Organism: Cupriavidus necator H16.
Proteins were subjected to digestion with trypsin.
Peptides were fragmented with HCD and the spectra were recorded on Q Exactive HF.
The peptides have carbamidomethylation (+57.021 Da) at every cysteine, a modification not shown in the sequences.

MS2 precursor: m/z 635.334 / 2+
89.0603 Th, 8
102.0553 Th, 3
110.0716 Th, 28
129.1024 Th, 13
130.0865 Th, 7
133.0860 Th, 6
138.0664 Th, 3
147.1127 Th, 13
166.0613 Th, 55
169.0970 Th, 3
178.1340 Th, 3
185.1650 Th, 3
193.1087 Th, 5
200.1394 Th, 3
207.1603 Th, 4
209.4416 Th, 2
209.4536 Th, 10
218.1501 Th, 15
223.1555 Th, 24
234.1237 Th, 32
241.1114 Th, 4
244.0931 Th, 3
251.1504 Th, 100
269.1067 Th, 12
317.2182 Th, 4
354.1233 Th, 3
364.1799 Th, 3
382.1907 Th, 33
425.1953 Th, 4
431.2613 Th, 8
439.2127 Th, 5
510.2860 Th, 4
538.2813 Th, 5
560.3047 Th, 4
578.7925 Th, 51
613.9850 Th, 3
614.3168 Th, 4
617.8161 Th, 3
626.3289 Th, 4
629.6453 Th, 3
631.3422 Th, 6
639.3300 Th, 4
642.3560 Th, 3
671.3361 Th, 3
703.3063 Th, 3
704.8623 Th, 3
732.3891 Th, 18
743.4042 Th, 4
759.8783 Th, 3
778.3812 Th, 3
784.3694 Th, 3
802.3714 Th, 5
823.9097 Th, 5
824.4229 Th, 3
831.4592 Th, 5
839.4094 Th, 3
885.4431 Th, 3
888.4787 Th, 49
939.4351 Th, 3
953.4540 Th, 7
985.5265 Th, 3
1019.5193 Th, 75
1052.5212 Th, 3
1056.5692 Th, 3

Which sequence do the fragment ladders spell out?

From precursor m/z 635.334 and charge 2+, the neutral mass comes to 1268.653 Da.

Reading from the C-terminal end, the y series starts at water plus a proton (19.018):
y1 147.1127: +128.0949 = K
y2 218.1501: +71.0374 = A
y3 317.2182: +99.0681 = V
y4 431.2613: +114.0431 = N
y5 560.3047: +129.0434 = E
y6 631.3422: +71.0375 = A
y7 732.3891: +101.0469 = T
y8 831.4592: +99.0701 = V
y9 888.4787: +57.0195 = G
y10 1019.5193: +131.0406 = M
Taking the last y ion from MH+ leaves 250.14 = a gap that fits H + L/I (order open)

We read the b series from the N-terminus, starting from a proton (1.007):
b2 251.1504: +250.1431 = a gap that fits H + L/I (order open)
b3 382.1907: +131.0403 = M
b4 439.2127: +57.0220 = G
b5 538.2813: +99.0686 = V
b6 639.3300: +101.0487 = T
b8 839.4094: +200.0794 = a gap that fits A + E (order open)
b9 953.4540: +114.0446 = N
b10 1052.5212: +99.0672 = V
Going from the last b ion to the whole peptide (MH+ minus water): 199.13 = a gap that fits A + K (order open)

Partial sequence: [gap 250.1431]MGVTAENVAK.

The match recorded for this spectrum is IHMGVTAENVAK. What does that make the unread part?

The gap of 250.1431 is IH, calculated 250.143.
Its calculated mass is 1268.655 Da, and the precursor gives 1268.653.

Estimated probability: 0.99
Assigned peaks: y1 +K 147.1127 | y2 +A 218.1501 | y3 +V 317.2182 | y4 +N 431.2613 | y5 +E 560.3047 | y6 +A 631.3422 | y7 +T 732.3891 | y8 +V 831.4592 | y9 +G 888.4787 | y10 +M 1019.5193 | y11^2+ +H 578.7925 | b2 +IH 251.1504 | b3 +M 382.1907 | b4 +G 439.2127 | b5 +V 538.2813 | b6 +T 639.3300 | b8 +AE 839.4094 | b9 +N 953.4540 | b10 +V 1052.5212 | y1-H2O 129.1024 | y1-NH3 130.0865 | y2-H2O 200.1394 | y6-NH3 614.3168 | b3-H2O 364.1799 | a2 223.1555 | a5 510.2860 | prec-H2O^2+ 626.3289 | HM-CO internal 241.1114 | EN internal 244.0931 | HM internal 269.1067 | HMGV internal 425.1953 | imm. E 102.0553 | imm. H 110.0716
Further peaks fit a co-eluting peptide: RALETATIEAHTNMM[Oxidation]AK, charge 3, m/z 635.32; its peaks: b6 642.3560 | b7 743.4042 | b9 985.5265 | b10 1056.5692